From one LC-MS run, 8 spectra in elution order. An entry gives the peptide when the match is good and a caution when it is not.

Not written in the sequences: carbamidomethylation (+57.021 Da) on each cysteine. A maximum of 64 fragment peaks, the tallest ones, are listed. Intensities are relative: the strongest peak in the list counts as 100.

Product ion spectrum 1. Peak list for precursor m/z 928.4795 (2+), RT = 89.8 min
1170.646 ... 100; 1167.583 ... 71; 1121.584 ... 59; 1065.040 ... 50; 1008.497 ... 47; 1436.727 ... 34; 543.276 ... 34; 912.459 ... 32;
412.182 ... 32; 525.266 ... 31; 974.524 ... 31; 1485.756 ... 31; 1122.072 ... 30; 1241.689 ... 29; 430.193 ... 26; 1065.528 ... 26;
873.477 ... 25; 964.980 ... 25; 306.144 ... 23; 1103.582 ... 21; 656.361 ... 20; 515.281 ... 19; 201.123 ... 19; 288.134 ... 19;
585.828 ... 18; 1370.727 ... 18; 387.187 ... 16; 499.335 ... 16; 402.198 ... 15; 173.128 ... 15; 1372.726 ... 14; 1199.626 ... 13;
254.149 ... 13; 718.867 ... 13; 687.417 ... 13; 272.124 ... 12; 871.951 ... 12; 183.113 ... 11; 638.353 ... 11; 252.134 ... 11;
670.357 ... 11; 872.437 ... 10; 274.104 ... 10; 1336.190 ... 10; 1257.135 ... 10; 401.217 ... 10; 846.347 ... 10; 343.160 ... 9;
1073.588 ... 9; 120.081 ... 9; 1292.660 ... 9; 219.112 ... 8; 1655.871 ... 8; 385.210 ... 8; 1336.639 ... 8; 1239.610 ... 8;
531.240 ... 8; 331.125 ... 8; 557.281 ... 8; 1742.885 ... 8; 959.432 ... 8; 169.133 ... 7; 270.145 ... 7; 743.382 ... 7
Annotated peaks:
mz,ion
1167.583,y11+
1436.727,y14+
912.459,y8+
306.144,b3+
1103.582,y11-CH4SO+
288.134,b3-H2O+
1372.726,y14-CH4SO+
718.867,y14++
670.357,b7-H2O+
872.437,b9+
401.217,b4-H2O+
120.081,imm F
219.112,b2+
Likeliest peptide: FASLPTAPSAPPVM[Oxidation]EPAR picked at isotope +1 (moderate, 80%)

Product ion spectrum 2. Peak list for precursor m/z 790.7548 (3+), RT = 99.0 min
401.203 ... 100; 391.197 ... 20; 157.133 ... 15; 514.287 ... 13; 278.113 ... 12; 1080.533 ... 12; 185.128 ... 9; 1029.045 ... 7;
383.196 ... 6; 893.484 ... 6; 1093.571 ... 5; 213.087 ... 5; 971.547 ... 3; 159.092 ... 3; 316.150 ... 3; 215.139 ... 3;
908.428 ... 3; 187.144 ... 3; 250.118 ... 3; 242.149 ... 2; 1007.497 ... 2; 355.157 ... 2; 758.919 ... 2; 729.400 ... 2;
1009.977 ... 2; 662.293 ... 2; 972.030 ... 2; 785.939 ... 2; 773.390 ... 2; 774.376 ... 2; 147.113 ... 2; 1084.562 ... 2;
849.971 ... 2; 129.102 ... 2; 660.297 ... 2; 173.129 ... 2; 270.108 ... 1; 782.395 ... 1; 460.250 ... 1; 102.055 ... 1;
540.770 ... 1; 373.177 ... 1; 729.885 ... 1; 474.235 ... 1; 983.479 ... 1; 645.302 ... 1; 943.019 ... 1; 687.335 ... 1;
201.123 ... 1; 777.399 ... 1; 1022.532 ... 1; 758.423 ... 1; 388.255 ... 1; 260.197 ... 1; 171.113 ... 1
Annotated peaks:
mz,ion
157.133,a2+
185.128,b2+
1029.045,y20++
893.484,y17++
1093.571,y21++
242.149,AGL internal
729.400,y14++
785.939,y15++
147.113,y1+
1084.562,y21-H2O++
849.971,y16++
129.102,y1-H2O+
102.055,imm E
983.479,b19-NH3++
943.019,y18++
388.255,y4+
260.197,y2+
Likeliest peptide: ALEN[Deamidated]GVSQIEQGAGRFPQVAGLK (strong, 90%)
Error: +3.6 ppm
Protein match: 5'-nucleotidase (RL4075, Q1MBW9)
Residues whose order the peaks leave open: A1-L2, N4-G5, E10-V19, A20-G21

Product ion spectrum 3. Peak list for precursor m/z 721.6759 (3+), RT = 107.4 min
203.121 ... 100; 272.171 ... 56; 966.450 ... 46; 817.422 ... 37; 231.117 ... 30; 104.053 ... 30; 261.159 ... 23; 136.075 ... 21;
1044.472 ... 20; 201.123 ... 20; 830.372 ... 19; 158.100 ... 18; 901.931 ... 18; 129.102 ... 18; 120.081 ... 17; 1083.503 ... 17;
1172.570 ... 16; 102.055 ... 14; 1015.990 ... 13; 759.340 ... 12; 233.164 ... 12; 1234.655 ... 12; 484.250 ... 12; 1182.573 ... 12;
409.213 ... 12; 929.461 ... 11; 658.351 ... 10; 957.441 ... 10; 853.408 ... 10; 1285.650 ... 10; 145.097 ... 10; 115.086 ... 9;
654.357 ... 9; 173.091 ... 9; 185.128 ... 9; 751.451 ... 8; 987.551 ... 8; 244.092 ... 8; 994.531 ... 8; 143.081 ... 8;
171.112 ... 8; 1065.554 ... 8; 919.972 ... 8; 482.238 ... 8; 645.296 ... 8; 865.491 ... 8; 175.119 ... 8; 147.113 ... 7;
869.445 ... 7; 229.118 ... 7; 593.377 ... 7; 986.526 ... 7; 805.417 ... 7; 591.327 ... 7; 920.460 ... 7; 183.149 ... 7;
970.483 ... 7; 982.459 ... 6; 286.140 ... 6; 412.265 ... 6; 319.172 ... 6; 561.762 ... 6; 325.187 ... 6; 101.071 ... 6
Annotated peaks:
mz,ion
203.121,a2+
966.450,y17++
231.117,b2+
104.053,imm M
136.075,imm Y
1044.472,y9+
201.123,VE-CO internal
830.372,y7+
901.931,y16++
1172.570,y10+
102.055,imm E
1015.990,y18++
759.340,y6+
957.441,b17-NH3++
1285.650,y11+
171.112,VA internal
482.238,y4+
645.296,y5+
175.119,y1+
229.118,VE internal
286.140,DVA internal
319.172,y3+
Likeliest peptide: MVESSDDILKDVANYYSGR picked at isotope +1 (very strong, 99%)
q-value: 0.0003
Protein match: Methyltransferase domain-containing protein (GR204_25345, A0A6P0BEP2)
Residues whose order the peaks leave open: S4-I8, D11-V12, S17-G18

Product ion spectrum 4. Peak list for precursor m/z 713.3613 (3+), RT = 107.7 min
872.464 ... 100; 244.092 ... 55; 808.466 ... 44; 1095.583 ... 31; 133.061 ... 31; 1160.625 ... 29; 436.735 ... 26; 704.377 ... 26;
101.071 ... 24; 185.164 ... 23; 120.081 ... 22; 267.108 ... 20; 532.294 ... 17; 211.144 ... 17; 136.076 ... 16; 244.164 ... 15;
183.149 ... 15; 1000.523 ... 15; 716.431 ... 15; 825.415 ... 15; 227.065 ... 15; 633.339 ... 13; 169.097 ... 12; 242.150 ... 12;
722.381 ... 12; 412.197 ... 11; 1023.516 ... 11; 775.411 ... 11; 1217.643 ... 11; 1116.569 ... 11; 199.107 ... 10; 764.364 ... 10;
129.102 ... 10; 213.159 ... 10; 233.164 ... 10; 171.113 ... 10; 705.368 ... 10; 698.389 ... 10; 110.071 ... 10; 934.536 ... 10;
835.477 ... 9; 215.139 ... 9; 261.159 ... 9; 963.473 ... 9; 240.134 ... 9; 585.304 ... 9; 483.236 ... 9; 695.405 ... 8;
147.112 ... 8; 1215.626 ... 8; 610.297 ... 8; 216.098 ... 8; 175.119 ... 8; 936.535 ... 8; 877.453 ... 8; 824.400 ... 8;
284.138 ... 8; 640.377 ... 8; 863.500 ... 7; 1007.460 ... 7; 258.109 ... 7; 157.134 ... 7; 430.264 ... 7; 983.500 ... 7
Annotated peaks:
mz,ion
872.464,y8+
244.092,b2+
808.466,y8-CH4SO+
436.735,y8++
704.377,y6+
101.071,imm Q
532.294,y4+
1000.523,y9+
227.065,b2-NH3+
633.339,y5+
412.197,PWQ internal
775.411,y7+
240.134,PAA internal
483.236,PWQA internal
610.297,PTPWQ internal
216.098,a2+
175.119,y1+
640.377,y6-CH4SO+
1007.460,b9-H2O+
983.500,y9-NH3+
Likeliest peptide: DQPTPWQATLQPAATPIM[Oxidation]R (strong, 90%)
Error: -0.3 ppm
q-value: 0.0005
Residues whose order the peaks leave open: D1-Q2, P3-L10, P16-M18

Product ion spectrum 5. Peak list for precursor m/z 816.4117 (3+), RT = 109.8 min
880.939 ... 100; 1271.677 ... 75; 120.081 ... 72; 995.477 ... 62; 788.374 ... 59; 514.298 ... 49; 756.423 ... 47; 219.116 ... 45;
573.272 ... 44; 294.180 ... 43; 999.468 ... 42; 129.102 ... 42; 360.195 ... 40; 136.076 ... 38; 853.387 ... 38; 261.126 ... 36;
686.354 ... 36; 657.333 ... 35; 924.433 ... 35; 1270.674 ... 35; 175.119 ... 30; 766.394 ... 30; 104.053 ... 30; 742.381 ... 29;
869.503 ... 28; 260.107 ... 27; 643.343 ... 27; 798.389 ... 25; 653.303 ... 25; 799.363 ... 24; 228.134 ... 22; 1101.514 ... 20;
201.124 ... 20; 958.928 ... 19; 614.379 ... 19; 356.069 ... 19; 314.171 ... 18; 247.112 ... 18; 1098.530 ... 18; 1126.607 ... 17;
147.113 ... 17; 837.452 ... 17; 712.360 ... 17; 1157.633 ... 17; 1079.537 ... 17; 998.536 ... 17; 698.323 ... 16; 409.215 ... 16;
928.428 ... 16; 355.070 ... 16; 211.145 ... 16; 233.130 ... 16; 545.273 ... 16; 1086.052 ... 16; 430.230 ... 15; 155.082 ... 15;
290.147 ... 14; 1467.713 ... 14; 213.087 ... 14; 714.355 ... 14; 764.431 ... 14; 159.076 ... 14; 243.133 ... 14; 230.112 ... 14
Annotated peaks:
mz,ion
880.939,y16++
120.081,imm F
995.477,b10+
573.272,b6+
294.180,y2+
129.102,y1-H2O+
853.387,y7+
686.354,b7+
924.433,y8+
104.053,imm M
260.107,b3+
314.171,AEL internal
147.113,y1+
409.215,y3+
545.273,a6+
230.112,AAS internal
Likeliest peptide: AGMAELLPPDKQSIAASIDEDFK picked at isotope +1 (strong, 90%)
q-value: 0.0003
Residues whose order the peaks leave open: A1-M3, A4-L6, P8-D10, K11-A15, S17-E20

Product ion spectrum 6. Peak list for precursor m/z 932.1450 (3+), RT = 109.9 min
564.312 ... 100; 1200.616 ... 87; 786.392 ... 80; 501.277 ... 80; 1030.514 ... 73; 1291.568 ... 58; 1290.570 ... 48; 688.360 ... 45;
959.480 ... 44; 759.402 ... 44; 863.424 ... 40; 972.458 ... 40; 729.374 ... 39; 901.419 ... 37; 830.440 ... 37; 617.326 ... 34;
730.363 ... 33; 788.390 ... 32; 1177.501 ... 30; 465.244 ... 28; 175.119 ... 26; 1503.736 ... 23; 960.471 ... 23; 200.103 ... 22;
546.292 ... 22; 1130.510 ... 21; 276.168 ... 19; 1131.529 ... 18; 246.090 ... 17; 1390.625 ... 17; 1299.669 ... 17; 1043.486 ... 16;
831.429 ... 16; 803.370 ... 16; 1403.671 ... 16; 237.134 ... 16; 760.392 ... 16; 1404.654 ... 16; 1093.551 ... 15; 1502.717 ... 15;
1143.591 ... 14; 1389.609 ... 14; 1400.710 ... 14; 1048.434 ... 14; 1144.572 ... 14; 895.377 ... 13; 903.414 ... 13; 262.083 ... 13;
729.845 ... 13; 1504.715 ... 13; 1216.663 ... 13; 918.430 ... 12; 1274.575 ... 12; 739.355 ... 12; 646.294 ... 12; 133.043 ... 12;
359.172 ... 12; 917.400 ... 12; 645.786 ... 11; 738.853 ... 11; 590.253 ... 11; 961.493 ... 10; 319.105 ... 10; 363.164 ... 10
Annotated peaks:
mz,ion
564.312,b5+
1200.616,y12+
786.392,y16-NH3++
1030.514,y10+
688.360,y6+
959.480,y9+
759.402,y7+
863.424,b8+
830.440,y8+
617.326,y5+
788.390,b16-H2O++
465.244,b4+
175.119,y1+
960.471,b9+
546.292,y4+
1299.669,y13+
237.134,b2+
1143.591,y11+
1400.710,y14+
739.355,b15-H2O++ 13C
738.853,b15-H2O++
Likeliest peptide: HVEVVPSDPASSSTTVGIAEAAAAEIER picked at isotope +1 (strong, 90%)
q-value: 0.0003
Residues whose order the peaks leave open: H1-V2, E3-V4, P6-D8, A10-T14, E25-E27

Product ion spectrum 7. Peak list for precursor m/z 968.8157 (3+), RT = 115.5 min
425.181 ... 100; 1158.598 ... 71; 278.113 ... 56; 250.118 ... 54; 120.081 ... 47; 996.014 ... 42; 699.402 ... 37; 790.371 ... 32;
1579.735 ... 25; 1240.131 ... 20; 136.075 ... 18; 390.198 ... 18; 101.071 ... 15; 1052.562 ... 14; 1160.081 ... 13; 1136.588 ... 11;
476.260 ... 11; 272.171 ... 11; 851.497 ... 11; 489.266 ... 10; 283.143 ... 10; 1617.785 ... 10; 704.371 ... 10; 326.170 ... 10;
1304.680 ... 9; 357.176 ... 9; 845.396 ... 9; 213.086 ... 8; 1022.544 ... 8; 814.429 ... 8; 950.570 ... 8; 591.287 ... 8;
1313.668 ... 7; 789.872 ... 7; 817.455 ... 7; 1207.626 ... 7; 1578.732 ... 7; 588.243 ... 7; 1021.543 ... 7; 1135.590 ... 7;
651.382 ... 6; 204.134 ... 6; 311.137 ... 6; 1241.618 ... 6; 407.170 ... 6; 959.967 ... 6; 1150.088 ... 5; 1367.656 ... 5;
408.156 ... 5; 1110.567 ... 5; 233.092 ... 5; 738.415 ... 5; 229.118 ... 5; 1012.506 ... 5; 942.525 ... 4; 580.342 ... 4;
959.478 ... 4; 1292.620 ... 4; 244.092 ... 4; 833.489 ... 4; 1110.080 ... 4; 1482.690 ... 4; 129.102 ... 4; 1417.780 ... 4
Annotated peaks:
mz,ion
425.181,b3+
1158.598,y21++
278.113,b2+
250.118,a2+
120.081,imm F
996.014,y18++
699.402,y7+
1240.131,y22++
136.075,imm Y
390.198,y4+
101.071,imm Q
1052.562,y19++
489.266,y5+
283.143,YF-CO internal
326.170,PDL internal
1304.680,y12+
213.086,PD internal
814.429,y8+
1313.668,y23++
588.243,b4+
204.134,y2+
311.137,YF internal
407.170,b3-H2O+
1150.088,y21-NH3++
408.156,b3-NH3+
229.118,DL internal
942.525,y9+
244.092,GEG internal
1110.080,y20++
129.102,y1-H2O+
Likeliest peptide: NYFYPDLPQGYQISQFKDPIVGEGK picked at isotope +1 (very strong, 99%)
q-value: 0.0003
Residues whose order the peaks leave open: N1-Y2, P8-I13, S14-F16, P19-I20, G22-E23, G24-K25

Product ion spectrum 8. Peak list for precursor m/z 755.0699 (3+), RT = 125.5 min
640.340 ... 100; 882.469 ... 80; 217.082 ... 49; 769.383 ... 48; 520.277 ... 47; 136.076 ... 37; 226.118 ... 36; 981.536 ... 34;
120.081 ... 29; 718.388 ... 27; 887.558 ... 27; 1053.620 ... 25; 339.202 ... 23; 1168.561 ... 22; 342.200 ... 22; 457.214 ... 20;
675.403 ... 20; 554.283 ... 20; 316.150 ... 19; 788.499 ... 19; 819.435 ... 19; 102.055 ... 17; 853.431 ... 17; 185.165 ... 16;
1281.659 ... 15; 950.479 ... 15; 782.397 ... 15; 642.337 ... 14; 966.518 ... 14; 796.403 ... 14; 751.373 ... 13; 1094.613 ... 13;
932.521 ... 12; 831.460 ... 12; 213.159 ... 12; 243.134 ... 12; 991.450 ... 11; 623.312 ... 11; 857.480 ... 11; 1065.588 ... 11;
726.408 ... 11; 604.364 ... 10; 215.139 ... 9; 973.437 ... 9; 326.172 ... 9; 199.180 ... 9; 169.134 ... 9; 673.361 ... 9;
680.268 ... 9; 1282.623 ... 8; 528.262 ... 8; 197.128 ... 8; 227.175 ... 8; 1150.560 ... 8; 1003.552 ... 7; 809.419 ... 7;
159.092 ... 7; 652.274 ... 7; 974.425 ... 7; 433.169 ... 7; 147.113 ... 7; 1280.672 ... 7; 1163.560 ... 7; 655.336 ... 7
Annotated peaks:
mz,ion
640.340,y6+
882.469,y8+
217.082,b2+
769.383,y7+
981.536,y9+
1168.561,b11+
342.200,LDL internal
554.283,PLDLD internal
316.150,b3+
102.055,imm E
1281.659,b12+
751.373,y7-H2O+
1094.613,y10+
623.312,b6-H2O+
326.172,PLD internal
1150.560,b11-H2O+
147.113,y1+
1280.672,y12+
Likeliest peptide: TDVPLDLDLDALVLEPQNGPK picked at isotope +1 (strong, 90%)
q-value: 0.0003
Residues whose order the peaks leave open: T1-D2, P4-L9, D10-A11, P16-P20

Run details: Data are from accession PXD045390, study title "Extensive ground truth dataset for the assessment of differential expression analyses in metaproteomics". Peptides were generated by digestion with trypsin. Tandem mass spectra were obtained on Orbitrap Exploris 480 by means of HCD fragmentation.